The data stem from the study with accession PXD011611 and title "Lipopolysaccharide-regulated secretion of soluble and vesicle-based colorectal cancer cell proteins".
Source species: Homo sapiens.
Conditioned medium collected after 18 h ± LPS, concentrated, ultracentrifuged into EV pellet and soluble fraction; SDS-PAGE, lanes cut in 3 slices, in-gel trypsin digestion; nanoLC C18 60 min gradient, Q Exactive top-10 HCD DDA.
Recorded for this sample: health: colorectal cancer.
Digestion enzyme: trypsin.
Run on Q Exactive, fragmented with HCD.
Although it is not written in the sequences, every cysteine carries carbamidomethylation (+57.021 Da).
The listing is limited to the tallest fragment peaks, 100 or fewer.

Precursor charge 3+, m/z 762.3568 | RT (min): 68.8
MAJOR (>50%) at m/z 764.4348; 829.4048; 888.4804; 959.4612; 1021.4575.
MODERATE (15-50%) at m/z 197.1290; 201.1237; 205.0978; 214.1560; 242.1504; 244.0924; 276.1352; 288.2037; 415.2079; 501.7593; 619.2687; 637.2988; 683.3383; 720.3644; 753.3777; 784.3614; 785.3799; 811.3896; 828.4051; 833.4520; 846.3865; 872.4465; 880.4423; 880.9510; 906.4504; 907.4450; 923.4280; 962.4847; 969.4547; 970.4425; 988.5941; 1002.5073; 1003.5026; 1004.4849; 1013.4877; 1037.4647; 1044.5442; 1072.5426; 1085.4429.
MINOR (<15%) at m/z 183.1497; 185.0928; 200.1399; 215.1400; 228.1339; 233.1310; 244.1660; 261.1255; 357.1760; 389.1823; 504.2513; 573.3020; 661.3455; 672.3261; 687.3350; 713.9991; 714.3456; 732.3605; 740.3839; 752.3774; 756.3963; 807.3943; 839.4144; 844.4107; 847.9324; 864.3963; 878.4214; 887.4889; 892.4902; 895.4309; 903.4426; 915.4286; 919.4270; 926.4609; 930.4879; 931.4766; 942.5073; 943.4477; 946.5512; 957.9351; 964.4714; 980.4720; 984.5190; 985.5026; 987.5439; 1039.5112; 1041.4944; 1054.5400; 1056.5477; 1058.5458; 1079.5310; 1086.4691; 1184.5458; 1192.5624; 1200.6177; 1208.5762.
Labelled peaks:
- y2 +LR, 288.2037
- y5 +SM[Oxidation]D, 637.2988
- y6 +F, 784.3614
- y8 +GE, 970.4425
- y9 +D, 1085.4429
- b7, 846.3865
- b8 +L, 959.4612
- b9 +L, 1072.5426
- b10 +Q, 1200.6177
- y5-CH4SO, 573.3020
- y6-CH4SO, 720.3644
- y9-CH4SO, 1021.4575
- b9-H2O, 1054.5400
Candidate: CS[Formyl]VIRDSLLQDGEFSM[Oxidation]DLR 20%; else CSVIRDS[Formyl]LLQDGEFSM[Oxidation]DLR 15%; else none of these 65%
The site of the modification is ambiguous.